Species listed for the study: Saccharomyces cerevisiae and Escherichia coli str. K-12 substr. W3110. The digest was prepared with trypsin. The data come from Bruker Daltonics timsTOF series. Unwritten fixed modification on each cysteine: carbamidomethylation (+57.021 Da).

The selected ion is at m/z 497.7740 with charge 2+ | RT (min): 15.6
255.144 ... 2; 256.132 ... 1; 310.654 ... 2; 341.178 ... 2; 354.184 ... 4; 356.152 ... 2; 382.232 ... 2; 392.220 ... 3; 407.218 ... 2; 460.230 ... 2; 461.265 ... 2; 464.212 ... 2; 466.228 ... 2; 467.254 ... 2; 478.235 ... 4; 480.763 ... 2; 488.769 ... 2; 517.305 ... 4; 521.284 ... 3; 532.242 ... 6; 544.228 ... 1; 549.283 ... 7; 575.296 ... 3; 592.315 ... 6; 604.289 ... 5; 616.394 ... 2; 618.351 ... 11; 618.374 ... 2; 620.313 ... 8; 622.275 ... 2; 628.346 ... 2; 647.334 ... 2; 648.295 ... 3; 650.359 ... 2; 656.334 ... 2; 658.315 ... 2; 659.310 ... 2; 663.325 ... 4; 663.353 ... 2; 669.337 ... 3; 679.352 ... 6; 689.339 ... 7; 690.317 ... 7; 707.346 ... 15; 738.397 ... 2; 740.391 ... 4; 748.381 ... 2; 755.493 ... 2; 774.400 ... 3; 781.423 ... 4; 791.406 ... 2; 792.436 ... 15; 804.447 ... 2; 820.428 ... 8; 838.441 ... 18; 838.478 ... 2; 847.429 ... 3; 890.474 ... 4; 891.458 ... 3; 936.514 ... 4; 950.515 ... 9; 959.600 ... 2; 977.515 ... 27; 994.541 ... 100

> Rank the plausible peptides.
RGYTAASIR (confident)

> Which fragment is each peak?
y5 517.305
y6 +T 618.351
y7 +Y 781.423
y8 +G 838.441
b4 478.235
b5 +A 549.283
b6 +A 620.313
b7 +S 707.346
b8 +I 820.428
b4-H2O 460.230
b5-NH3 532.242
b7-H2O 689.339
b7-NH3 690.317
a5 521.284
a6 592.315
a7 679.352
a8 792.436
parent-H2O^2 488.769
parent 994.541

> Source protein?
Glutamine--tRNA ligase (glnS, Q8X9H8, Escherichia coli), residues 300 to 308.

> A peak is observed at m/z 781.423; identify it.
The ion y7 accounts for m/z 781.423: the last 7 residues (YTAASIR), charge 1+.